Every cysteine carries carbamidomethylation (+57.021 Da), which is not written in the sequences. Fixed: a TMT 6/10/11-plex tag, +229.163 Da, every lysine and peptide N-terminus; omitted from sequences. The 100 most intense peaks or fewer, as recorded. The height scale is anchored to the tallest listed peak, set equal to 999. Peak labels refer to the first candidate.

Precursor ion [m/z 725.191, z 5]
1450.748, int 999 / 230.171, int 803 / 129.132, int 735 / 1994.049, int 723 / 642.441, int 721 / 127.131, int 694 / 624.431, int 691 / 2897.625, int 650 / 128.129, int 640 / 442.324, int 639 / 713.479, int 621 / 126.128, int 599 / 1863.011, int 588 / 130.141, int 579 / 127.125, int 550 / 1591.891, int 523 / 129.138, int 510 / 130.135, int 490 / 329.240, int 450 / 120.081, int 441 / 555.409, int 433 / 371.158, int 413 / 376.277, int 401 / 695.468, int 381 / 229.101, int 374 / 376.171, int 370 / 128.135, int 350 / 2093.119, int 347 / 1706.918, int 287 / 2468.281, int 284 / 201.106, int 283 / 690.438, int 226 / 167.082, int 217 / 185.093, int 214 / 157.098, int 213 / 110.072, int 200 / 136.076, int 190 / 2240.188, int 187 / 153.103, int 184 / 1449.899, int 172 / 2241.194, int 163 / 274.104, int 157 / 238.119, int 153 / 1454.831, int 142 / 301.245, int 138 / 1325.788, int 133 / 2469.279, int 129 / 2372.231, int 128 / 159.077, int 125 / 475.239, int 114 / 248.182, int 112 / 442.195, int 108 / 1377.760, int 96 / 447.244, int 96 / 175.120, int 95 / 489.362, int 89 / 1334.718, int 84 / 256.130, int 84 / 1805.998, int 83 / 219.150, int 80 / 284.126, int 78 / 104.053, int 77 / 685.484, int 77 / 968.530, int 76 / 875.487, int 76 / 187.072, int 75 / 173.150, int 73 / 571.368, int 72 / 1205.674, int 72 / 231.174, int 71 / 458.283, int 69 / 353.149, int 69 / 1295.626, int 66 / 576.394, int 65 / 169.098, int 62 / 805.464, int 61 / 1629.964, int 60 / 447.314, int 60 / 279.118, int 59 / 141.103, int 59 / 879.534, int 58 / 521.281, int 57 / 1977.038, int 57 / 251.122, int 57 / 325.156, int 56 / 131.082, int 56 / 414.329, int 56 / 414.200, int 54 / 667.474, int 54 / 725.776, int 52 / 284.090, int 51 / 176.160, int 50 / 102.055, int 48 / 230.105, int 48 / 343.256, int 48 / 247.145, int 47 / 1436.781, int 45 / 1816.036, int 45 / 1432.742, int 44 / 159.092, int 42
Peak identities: 230.17 cleaved tag; 129.13 tag reporter; 1994.05 y13; 642.44 b4; 127.13 tag reporter; 624.43 b4-H2O; 128.13 tag reporter; 442.32 b2; 713.48 b5; 126.13 tag reporter; 1863.01 y12; 130.14 tag reporter; 127.13 tag reporter; 1591.89 y9; 129.14 tag reporter; 130.14 tag reporter; 329.24 b1; 120.08 imm. F; 555.41 b3; 371.16 internal PSAD; 376.28 y1; 695.47 b5-H2O; 229.10 internal PM; 376.17 internal PMF; 128.14 tag reporter; 2093.12 y14; 1706.92 y10; 2468.28 y17; 201.11 internal PM-CO; 690.44 y4; 167.08 internal PS-H2O; 185.09 internal PS; 157.10 internal GV; 110.07 imm. H; 136.08 imm. Y; 2240.19 y15; 2241.19 y15 iso1; 274.10 internal SAD; 238.12 internal SAP-H2O; 1454.83 y8; 301.25 a1; 1325.79 y7; 2469.28 y17 iso1; 159.08 internal SA; 475.24 internal PMFV; 442.20 internal PSADA; 489.36 y2; 256.13 internal SAP; 1806.00 y11; 219.15 internal FV-CO; 284.13 internal DAP; 104.05 imm. M; 685.48 a5; 968.53 y6; 187.07 internal AD; 231.17 cleaved tag iso1; 576.39 y3; 169.10 internal AP; 805.46 y5; 279.12 internal MF; 141.10 internal AP-CO; 1977.04 y13-NH3; 251.12 internal MF-CO; 131.08 internal SA-CO; 414.33 a2; 102.06 imm. E; 230.11 internal PM iso1; 247.15 internal FV
Best hit: VIISAPSADAPMFVMGVN(+0.98)HEKYDNSLK, 98%
Modified residues: deamidation on N18 | Formula: C154[13C]12H264N35[15N]3O47S2 | Monoisotopic mass: 3620.9191 Da | Explained intensity: 83% | Bonds covered: 21 of 26 | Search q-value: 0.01 | From protein: Glyceraldehyde-3-phosphate dehydrogenase (GAPDH, P04406) | Residues: 119-145 | Species: Homo sapiens

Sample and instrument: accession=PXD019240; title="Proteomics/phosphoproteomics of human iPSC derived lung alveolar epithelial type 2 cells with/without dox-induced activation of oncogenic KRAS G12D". The sample material stems from Homo sapiens. Conditions of this sample: strain: iPSC line with NKX2-1 GFP and SFTPC tdTomato reporters; material: iPSC-derived alveolar epithelial type 2 cells; genotype: doxycycline-inducible KRAS G12D in AAVS1; extract: whole proteome; tmt mix: doxycycline vs vehicle. Protease: trypsin. The mass spectrometer used for acquisition was Q Exactive HF-X. Peaks come from MaxQuant's processed lists, in which most multiply charged fragments are given as 1+.